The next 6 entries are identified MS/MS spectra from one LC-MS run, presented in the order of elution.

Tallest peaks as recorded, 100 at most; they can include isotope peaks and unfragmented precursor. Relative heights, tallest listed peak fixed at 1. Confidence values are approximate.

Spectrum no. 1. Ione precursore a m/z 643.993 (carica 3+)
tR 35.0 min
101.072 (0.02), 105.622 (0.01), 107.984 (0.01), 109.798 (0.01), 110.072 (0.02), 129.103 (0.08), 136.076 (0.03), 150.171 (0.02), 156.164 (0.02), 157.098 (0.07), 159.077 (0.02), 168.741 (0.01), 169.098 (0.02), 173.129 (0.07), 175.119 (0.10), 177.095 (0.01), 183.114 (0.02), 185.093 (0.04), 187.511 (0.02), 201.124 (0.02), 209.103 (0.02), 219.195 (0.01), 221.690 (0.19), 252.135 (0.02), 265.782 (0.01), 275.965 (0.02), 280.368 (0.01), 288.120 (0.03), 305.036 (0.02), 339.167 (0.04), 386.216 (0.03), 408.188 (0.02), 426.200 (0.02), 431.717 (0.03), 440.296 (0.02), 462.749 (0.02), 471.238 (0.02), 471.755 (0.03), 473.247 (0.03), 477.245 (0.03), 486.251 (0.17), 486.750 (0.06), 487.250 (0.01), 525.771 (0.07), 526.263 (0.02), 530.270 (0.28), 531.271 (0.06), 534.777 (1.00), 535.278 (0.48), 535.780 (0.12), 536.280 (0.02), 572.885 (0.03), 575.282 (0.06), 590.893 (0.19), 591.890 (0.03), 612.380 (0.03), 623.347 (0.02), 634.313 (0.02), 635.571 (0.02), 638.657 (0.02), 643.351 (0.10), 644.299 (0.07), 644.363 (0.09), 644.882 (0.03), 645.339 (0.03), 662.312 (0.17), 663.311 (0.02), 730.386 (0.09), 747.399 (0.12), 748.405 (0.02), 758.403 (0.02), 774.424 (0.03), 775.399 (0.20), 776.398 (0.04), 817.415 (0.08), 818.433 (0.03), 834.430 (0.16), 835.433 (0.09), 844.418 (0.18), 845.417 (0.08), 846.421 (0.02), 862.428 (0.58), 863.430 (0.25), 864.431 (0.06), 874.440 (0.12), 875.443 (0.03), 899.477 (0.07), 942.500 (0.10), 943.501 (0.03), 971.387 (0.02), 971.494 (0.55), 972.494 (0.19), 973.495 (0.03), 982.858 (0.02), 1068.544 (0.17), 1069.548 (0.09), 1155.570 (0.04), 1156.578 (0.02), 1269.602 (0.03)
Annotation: y1 +R (175.119), y3 +PN (386.216), y4 +S (473.247), y5 +G (530.270), y7 +SI (730.386), y8 +S (817.415), y9 +G (874.440), y10 +P (971.494), y10 2+ (486.251), y11 +P (1068.544), y11 2+ (534.777), y12 +S (1155.570), b5 (575.282), b6 +S (662.312), b7 +I (775.399), b8 +S (862.428), b8 2+ (431.717), y10-H2O 2+ (477.245), y11-H2O 2+ (525.771), y11-NH3 2+ (526.263), b8-H2O (844.418), b9-H2O 2+ (471.238), b13-H2O (1269.602), a6 (634.313), a7 (747.399), a8 (834.430), int(SP-CO) (157.098), int(SI-CO) (173.129), int(SI-H2O) (183.114), int(SP) (185.093), int(SI) (201.124), int(PPG) (252.135), int(SPPG) (339.167), int(PPGSS) (426.200), y10 2+ iso1 (486.750), y10 2+ iso2 (487.250), y5 iso1 (531.271), y11 2+ iso1 (535.278), y11 2+ iso2 (535.780), y11 2+ iso3 (536.280), b6 iso1 (663.311), a7 iso1 (748.405), b7 iso1 (776.398), a8 iso1 (835.433), b8-H2O iso1 (845.417), b8-H2O iso2 (846.421), b8 iso1 (863.430), b8 iso2 (864.431), y9 iso1 (875.443), y10 iso1 (972.494), y10 iso2 (973.495), y11 iso1 (1069.548), y12 iso1 (1156.578)
Possible sequences: {"RTSETSISPPGSSIGSPNR": "99%"}
Intensity explained: 79%; Protein match: Actin-binding LIM protein 3 (ABLIM3, O94929); Organism: Homo sapiens; Neutral mass: 1928.957 Da

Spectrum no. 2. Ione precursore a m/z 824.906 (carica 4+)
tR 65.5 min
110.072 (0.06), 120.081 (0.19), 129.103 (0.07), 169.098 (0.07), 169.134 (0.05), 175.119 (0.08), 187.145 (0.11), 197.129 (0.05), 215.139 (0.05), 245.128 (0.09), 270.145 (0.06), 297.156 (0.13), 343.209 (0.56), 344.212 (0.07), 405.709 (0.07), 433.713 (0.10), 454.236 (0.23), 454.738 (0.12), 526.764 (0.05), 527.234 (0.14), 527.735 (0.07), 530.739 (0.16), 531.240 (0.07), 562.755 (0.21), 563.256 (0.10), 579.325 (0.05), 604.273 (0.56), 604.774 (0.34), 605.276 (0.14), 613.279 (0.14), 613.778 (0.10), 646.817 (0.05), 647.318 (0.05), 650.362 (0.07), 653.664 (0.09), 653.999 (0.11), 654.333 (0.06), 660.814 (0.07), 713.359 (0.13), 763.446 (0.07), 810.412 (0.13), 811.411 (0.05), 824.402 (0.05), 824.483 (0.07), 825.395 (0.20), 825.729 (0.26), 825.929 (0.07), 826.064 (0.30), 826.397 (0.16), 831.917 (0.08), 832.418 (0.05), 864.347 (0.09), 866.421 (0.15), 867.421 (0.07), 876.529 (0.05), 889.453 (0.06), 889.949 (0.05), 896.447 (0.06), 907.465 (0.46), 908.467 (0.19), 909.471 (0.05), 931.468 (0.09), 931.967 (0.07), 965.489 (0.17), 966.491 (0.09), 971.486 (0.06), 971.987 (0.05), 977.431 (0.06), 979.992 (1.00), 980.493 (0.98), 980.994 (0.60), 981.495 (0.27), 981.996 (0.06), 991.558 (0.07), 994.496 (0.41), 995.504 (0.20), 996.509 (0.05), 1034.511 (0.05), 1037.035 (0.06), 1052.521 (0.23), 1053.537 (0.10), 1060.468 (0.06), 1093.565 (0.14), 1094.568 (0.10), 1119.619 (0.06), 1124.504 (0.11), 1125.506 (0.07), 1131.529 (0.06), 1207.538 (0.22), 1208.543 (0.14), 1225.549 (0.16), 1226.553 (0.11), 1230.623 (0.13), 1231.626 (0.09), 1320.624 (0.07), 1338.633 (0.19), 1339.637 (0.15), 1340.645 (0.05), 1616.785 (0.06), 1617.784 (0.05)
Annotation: y1 +R (175.119), y3 +PA (343.209), y7 (713.359), y8 +P (810.412), y8 2+ (405.709), y9 +P (907.465), y9 2+ (454.236), y10 +S (994.496), y11 +V (1093.565), y12 +H (1230.623), y16 2+ (831.917), y18 2+ +AQ (931.468), y19 2+ +P (979.992), y19 3+ (653.664), b2 +FP (245.128), b10 2+ (527.234), b11 +A (1124.504), b11 2+ (562.755), b12 +T (1225.549), b12 2+ (613.279), b13 +L (1338.633), y9-H2O (889.453), y19-NH3 2+ (971.486), b12-H2O (1207.538), b12-H2O 2+ (604.273), b13-H2O (1320.624), b13-H2O 2+ (660.814), b16-H2O (1616.785), int(PA) (169.098), int(PV-CO) (169.134), int(PV) (197.129), int(PAQ) (297.156), imm. H (110.072), imm. F (120.081), y3 iso1 (344.212), y9 2+ iso1 (454.738), b10 2+ iso1 (527.735), b11 2+ iso1 (563.256), b12-H2O 2+ iso1 (604.774), b12-H2O 2+ iso2 (605.276), b12 2+ iso1 (613.778), y19 3+ iso1 (653.999), y19 3+ iso2 (654.333), y8 iso1 (811.411), y16 2+ iso1 (832.418), y9 iso1 (908.467), y9 iso2 (909.471), y18 2+ iso1 (931.967), y19-NH3 2+ iso1 (971.987), y19 2+ iso1 (980.493), y19 2+ iso2 (980.994), y19 2+ iso3 (981.495), y10 iso1 (995.504), y10 iso2 (996.509), y11 iso1 (1094.568), b11 iso1 (1125.506), b12-H2O iso1 (1208.543), b12 iso1 (1226.553), y12 iso1 (1231.626), b13 iso1 (1339.637), b13 iso2 (1340.645), b16-H2O iso1 (1617.784)
Possible sequences: {"FPVPHN[+0.9840]GSSEATLPAQMSTLHVSPPPSADPAR": "99%"}
Intensity explained: 75%; Protein match: PDZ and LIM domain protein 4 (PDLIM4, P50479); Organism: Homo sapiens; Neutral mass: 3295.595 Da
Further peaks fit a co-eluting peptide: TIADHC[+57.0215]PDSAC[+57.0215]KQDLLAYLQR/3 at m/z 825.73, with b2 (215.139), y4 (579.325), y5 (650.362), y6 (763.446), y7 (876.529), y8 (991.558), y9 (1119.619)

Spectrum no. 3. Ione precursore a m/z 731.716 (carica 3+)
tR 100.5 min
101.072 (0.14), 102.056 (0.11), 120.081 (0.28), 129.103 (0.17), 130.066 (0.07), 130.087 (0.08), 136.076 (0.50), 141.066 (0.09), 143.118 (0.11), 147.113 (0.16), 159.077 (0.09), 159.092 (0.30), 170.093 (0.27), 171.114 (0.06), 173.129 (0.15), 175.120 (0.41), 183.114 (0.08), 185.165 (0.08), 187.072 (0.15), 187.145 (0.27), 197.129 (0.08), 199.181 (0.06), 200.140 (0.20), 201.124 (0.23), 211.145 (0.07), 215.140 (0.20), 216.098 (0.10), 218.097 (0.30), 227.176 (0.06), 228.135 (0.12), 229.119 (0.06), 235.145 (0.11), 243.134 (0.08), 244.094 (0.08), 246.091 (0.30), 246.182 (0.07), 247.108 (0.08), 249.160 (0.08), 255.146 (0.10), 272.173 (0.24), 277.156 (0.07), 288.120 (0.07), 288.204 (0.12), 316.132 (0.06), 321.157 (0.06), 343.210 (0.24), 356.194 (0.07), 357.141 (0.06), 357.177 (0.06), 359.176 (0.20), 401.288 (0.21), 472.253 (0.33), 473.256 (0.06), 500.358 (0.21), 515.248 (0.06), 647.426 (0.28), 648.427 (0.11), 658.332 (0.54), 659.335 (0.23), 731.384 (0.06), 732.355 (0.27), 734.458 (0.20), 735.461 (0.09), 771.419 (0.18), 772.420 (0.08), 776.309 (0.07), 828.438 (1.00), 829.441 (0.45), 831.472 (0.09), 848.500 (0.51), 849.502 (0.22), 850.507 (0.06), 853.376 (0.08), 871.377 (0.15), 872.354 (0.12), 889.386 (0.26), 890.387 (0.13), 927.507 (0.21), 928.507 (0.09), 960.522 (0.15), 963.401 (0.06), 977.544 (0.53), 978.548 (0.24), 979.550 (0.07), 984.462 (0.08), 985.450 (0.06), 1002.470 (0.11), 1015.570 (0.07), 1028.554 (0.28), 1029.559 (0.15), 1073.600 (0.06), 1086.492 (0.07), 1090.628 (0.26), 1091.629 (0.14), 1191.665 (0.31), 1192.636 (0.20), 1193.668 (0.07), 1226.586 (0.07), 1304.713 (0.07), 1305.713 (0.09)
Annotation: y1 +R (175.120), y2 +L (288.204), y3 +L (401.288), y4 +V (500.358), y5 +F (647.426), y6 +S (734.458), y7 +N (848.500), y8 +E (977.544), y9 +L (1090.628), b2 +NM (246.091), b3 +I (359.176), y7-NH3 (831.472), y8-NH3 (960.522), y9-NH3 (1073.600), b8-NH3 (872.354), a2 (218.097), int(LEN) (357.177), imm. E (102.056), imm. F (120.081), y5 iso1 (648.427), y6 iso1 (735.461), y7 iso1 (849.502), y7 iso2 (850.507), y8 iso1 (978.548), y8 iso2 (979.550), y9 iso1 (1091.629)
Possible sequences: {"NMINTEEGITLENSFVLLR": "99%"}
Intensity explained: 32%; Protein match: Alpha-mannosidase 2 (MAN2A1, Q16706); Organism: Homo sapiens; Neutral mass: 2192.126 Da

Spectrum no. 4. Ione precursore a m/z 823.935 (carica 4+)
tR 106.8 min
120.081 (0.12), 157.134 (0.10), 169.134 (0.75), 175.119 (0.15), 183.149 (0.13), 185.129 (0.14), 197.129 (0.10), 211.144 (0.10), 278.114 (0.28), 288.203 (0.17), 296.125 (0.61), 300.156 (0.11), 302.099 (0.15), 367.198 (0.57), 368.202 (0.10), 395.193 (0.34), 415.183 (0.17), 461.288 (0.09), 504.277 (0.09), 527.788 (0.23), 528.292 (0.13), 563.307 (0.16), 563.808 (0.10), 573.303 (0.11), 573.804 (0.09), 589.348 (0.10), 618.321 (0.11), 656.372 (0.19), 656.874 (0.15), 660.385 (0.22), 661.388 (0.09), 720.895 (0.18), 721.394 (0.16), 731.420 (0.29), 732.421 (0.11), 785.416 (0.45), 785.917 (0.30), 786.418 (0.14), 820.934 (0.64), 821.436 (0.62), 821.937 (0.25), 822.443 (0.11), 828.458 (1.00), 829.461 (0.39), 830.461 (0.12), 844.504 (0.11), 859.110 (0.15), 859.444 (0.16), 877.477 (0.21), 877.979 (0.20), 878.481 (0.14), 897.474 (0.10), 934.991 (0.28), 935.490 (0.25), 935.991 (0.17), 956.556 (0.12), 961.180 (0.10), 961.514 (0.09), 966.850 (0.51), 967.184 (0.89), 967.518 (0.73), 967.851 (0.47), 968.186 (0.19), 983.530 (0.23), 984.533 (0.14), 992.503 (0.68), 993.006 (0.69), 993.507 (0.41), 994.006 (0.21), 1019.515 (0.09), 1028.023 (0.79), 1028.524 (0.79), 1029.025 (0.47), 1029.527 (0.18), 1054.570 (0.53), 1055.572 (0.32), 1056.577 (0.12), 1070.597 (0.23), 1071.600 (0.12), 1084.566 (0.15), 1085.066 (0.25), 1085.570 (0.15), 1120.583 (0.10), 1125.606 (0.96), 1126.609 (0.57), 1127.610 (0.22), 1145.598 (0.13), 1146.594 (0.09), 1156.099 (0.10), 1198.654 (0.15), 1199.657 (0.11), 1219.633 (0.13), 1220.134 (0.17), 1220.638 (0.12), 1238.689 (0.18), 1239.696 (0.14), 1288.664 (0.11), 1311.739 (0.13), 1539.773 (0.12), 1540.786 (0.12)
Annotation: y1 +R (175.119), y2 +I (288.203), y4 +SE (504.277), y5 +N (618.321), y7 +PL (828.458), y8 +K (956.556), y9 +N (1070.597), y10 +Q (1198.654), y11 +L (1311.739), y11 2+ (656.372), y12 2+ +E (720.895), y13 2+ +E (785.416), y14 2+ +A (820.934), y15 2+ +L (877.477), y16 2+ +D (934.991), y17 2+ +D (992.503), y18 2+ +A (1028.023), y19 2+ +L (1084.566), y23 2+ (1219.633), y24 3+ +H (859.110), y27 3+ +PIL (966.850), b3 +[-17.0265]-QSP (296.125), b4 +V (395.193), b10 (983.530), b11 +A (1054.570), b11 2+ (527.788), b12 +A (1125.606), b12 2+ (563.307), b13 +L (1238.689), b16 +ADD (1539.773), y18-NH3 2+ (1019.515), b3-H2O (278.114), a4 (367.198), int(AL-CO) (157.134), int(PV-CO) (169.134), int(PI-CO) (183.149), int(AL) (185.129), int(PV) (197.129), int(PI) (211.144), int(LAD) (300.156), int(ADD) (302.099), int(LADD) (415.183), int(PILH) (461.288), int(PILHGA) (589.348), a4 iso1 (368.202), b11 2+ iso1 (528.292), b12 2+ iso1 (563.808), y11 2+ iso1 (656.874), y12 2+ iso1 (721.394), y13 2+ iso1 (785.917), y13 2+ iso2 (786.418), y14 2+ iso1 (821.436), y14 2+ iso2 (821.937), y14 2+ iso3 (822.443), y7 iso1 (829.461), y7 iso2 (830.461), y24 3+ iso1 (859.444), y15 2+ iso1 (877.979), y15 2+ iso2 (878.481), y16 2+ iso1 (935.490), y16 2+ iso2 (935.991), y27 3+ iso1 (967.184), y27 3+ iso2 (967.518), y27 3+ iso3 (967.851), b10 iso1 (984.533), y17 2+ iso1 (993.006), y17 2+ iso2 (993.507), y17 2+ iso3 (994.006), y18 2+ iso1 (1028.524), y18 2+ iso2 (1029.025), y18 2+ iso3 (1029.527), b11 iso1 (1055.572), b11 iso2 (1056.577), y9 iso1 (1071.600), y19 2+ iso1 (1085.066), y19 2+ iso2 (1085.570), b12 iso1 (1126.609), b12 iso2 (1127.610), y10 iso1 (1199.657), y23 2+ iso1 (1220.134), y23 2+ iso2 (1220.638), b13 iso1 (1239.696), b16 iso1 (1540.786)
Possible sequences: {"[-17.0265]-QSPVPILHGAAALADDLAEELQNKPLNSEIR": "99%"}
Intensity explained: 92%; Protein match: MAGUK p55 subfamily member 7 (MPP7, Q5T2T1); Organism: Homo sapiens; Neutral mass: 3291.711 Da

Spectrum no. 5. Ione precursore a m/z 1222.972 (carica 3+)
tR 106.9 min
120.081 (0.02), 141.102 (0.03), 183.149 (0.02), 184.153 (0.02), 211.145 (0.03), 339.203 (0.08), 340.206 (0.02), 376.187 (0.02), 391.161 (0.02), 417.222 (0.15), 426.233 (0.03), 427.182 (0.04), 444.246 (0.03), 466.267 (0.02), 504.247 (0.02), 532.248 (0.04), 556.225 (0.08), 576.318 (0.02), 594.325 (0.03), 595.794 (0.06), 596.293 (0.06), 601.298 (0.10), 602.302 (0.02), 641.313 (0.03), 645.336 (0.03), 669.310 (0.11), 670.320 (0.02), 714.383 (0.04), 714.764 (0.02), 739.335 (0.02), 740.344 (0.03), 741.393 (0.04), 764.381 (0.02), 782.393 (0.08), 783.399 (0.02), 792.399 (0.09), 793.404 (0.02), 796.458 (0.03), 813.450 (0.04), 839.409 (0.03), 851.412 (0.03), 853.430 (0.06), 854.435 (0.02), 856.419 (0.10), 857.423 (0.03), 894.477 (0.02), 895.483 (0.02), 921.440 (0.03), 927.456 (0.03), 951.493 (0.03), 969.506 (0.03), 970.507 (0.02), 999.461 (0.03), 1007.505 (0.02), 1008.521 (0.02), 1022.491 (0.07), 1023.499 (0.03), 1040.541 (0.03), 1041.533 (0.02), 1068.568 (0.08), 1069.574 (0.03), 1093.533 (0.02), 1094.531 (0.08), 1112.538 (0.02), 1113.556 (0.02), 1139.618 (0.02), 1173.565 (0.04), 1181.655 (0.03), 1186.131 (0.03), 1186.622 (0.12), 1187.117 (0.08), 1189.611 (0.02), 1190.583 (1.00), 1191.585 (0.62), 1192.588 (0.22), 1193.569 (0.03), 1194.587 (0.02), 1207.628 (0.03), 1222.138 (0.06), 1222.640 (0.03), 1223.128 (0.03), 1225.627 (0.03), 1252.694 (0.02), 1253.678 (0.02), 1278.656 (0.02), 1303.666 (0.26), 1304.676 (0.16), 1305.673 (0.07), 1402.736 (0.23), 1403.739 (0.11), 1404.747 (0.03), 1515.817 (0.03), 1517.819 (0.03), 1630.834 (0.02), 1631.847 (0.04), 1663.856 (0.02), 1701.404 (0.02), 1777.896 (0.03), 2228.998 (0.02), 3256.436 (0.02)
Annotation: y3 +QNR (417.222), y4 +D (532.248), y5 +L (645.336), y6 +F (792.399), y7 +E (921.440), y8 +T (1022.491), y9 +A (1093.533), y10 +P (1190.583), y10 2+ (595.794), y11 +L (1303.666), y12 +V (1402.736), y13 +I (1515.817), y14 +D (1630.834), y15 +F (1777.896), y21 2+ (1186.131), b5 (444.246), b10 (999.461), b11 +L (1112.538), b12 +I (1225.627), y10-NH3 (1173.565), b5-H2O (426.233), b11-H2O (1094.531), b12-H2O (1207.628), b13-H2O (1278.656), int(LP-CO) (183.149), int(LP) (211.145), int(PIQ) (339.203), int(FDI) (376.187), int(QFD) (391.161), int(PEAE) (427.182), int(PGTPI) (466.267), int(IQFD) (504.247), int(PEAEE) (556.225), int(PGTPIQ) (594.325), int(PIQFD) (601.298), int(PEAEEL) (669.310), int(PIQFDI) (714.383), imm. F (120.081), int(PIQ) iso1 (340.206), y10 2+ iso1 (596.293), int(PIQFD) iso1 (602.302), int(PEAEEL) iso1 (670.320), y6 iso1 (793.404), y8 iso1 (1023.499), y10 iso1 (1191.585), y10 iso2 (1192.588), y11 iso1 (1304.676), y11 iso2 (1305.673), y12 iso1 (1403.739), y12 iso2 (1404.747), y14 iso1 (1631.847)
Possible sequences: {"ATASLPEAEELIAPGTPIQFDIVLPATEFLDQNR": "98%"}
Intensity explained: 73%; Protein match: DCC-interacting protein 13-beta (APPL2, Q8NEU8); Organism: Homo sapiens; Neutral mass: 3665.894 Da

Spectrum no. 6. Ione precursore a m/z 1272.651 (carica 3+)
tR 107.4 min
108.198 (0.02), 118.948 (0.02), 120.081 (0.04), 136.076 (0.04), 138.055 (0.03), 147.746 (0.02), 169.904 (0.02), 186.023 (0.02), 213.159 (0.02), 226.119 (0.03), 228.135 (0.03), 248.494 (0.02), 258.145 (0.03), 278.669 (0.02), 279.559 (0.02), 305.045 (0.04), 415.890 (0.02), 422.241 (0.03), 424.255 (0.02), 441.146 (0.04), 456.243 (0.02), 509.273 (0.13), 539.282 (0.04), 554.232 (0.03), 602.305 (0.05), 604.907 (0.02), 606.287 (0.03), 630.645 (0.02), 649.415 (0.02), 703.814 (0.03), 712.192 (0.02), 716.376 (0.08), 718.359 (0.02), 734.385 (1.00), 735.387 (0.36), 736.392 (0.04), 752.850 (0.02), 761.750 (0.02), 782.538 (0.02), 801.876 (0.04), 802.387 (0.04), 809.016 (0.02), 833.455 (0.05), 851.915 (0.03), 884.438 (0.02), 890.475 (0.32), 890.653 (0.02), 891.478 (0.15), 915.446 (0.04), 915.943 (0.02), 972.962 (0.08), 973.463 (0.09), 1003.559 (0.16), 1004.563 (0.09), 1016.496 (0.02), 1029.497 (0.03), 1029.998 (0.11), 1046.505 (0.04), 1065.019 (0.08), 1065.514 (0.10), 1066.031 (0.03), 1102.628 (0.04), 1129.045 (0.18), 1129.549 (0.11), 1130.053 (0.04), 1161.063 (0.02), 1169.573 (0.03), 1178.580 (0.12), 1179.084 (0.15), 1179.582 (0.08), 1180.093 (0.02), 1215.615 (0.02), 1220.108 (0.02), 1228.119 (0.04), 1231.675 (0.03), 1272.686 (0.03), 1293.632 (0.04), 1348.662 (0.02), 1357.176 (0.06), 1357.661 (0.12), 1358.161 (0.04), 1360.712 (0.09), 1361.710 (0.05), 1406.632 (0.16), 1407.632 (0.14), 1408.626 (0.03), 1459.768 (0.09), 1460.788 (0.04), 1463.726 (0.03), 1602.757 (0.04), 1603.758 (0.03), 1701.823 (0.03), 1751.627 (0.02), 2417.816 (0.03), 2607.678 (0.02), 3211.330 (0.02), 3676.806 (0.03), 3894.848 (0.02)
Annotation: y3 +FQK (422.241), y4 +S (509.273), y6 +PQ (734.385), y7 +V (833.455), y8 +G (890.475), y9 +I (1003.559), y10 +V (1102.628), y11 +E (1231.675), y12 +E (1360.712), y13 +V (1459.768), b5 (602.305), b9 (1046.505), b13 (1406.632), b13 2+ (703.814), b15 +PV (1602.757), b15 2+ (801.876), b16 +V (1701.823), b17 2+ +Q (915.446), b18 2+ +D (972.962), b19 2+ +L (1029.497), b20 2+ +A (1065.019), b21 2+ +Q (1129.045), b22 2+ +V (1178.580), b23 2+ +V (1228.119), y2-NH3 (258.145), y6-H2O (716.376), b22-H2O 2+ (1169.573), b25-NH3 2+ (1348.662), int(VI) (213.159), int(PQ) (226.119), int(VQ) (228.135), int(PVVQ) (424.255), int(VQDL) (456.243), int(PVVQD) (539.282), imm. F (120.081), y6 iso1 (735.387), y6 iso2 (736.392), y8 iso1 (891.478), b17 2+ iso1 (915.943), b18 2+ iso1 (973.463), y9 iso1 (1004.563), b19 2+ iso1 (1029.998), b20 2+ iso1 (1065.514), b21 2+ iso1 (1129.549), b21 2+ iso2 (1130.053), b22 2+ iso1 (1179.084), b22 2+ iso2 (1179.582), b22 2+ iso3 (1180.093), y12 iso1 (1361.710), b13 iso1 (1407.632), b13 iso2 (1408.626), b15 iso1 (1603.758)
Possible sequences: {"HDLHVTSQQGSSEPVVQDLAQVVEEVIGVPQSFQK as its M+1 isotope": "90%"}
Intensity explained: 79%; Protein match: BAG family molecular chaperone regulator 1 (BAG1, Q99933); Organism: Homo sapiens; Neutral mass: 3814.931 Da (M+1 peak)

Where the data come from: The sample is from Homo sapiens. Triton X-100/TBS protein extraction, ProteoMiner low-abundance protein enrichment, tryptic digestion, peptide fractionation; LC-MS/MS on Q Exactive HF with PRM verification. Sample details: material: kidney tissue; method: LC-MS/MS, Q Exactive HF. Proteins were proteolysed with trypsin. Fragmentation method: HCD.